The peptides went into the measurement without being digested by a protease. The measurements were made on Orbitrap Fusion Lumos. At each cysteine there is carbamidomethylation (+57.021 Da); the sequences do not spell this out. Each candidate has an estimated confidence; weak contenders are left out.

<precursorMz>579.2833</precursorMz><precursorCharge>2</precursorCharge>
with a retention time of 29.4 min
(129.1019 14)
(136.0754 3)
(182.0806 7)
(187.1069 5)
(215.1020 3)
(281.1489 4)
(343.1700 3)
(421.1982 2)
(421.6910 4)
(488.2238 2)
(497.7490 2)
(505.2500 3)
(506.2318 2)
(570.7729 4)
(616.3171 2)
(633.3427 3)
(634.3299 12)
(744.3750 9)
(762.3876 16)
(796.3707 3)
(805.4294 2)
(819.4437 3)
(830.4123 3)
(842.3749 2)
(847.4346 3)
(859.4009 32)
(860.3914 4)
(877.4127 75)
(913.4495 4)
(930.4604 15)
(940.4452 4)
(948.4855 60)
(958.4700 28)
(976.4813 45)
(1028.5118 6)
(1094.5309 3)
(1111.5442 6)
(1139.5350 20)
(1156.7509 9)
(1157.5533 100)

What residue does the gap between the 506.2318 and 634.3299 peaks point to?
The difference is 128.0981, which corresponds to lysine (K), residue mass 128.0950.

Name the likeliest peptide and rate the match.
EGRYKQDVY, probability 99%

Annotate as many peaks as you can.
immonium Y 136.0754
y1 182.0806
int(DV-28) 187.1069
int(DV) 215.1020
y2 281.1489
b3 343.1700
b4-18 488.2238
b4 506.2318
precursor-17^2 570.7729
b5-18 616.3171
b5 634.3299
b6-18 744.3750
b6 762.3876
b7-18 859.4009
b7-17 860.3914
b7 877.4127
a8 948.4855
b8-18 958.4700
b8 976.4813
y8 1028.5118
precursor 1157.5533

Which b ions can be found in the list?
b3, b4, b5, b6, b7 and b8.